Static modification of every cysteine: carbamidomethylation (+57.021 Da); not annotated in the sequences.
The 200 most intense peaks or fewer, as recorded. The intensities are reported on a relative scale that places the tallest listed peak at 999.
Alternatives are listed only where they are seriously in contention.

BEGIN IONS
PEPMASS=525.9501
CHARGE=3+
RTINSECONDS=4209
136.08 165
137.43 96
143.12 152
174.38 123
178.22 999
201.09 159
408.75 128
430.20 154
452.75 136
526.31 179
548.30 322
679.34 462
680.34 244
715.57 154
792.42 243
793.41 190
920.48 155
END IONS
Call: TQEAIIQIMK[GG]MR (prob. 90%)
Modifications: a diglycine remnant of ubiquitin on K10 | Calculated monoisotopic mass: 1574.8273 Da | Precursor mass error: +0.8 ppm | Organism: Homo sapiens | Residues the ladder does not order: T1-A4, K10-R12
Fragment annotation: 430.20 b4, 548.30 y3, 679.34 y4, 680.34 y4 isotope, 792.42 y5, 920.48 y6

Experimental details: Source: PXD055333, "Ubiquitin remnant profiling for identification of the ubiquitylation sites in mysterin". The sample was sourced from Homo sapiens. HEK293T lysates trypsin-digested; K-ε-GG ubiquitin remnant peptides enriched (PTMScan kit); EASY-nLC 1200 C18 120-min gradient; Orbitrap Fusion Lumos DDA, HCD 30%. Conditions of this sample: strain: HEK293T; material: cells; extract: K-ε-GG ubiquitin remnant peptide enrichment. Protein cleavage by trypsin. Mass spectrometer Orbitrap Fusion Lumos, fragmentation HCD.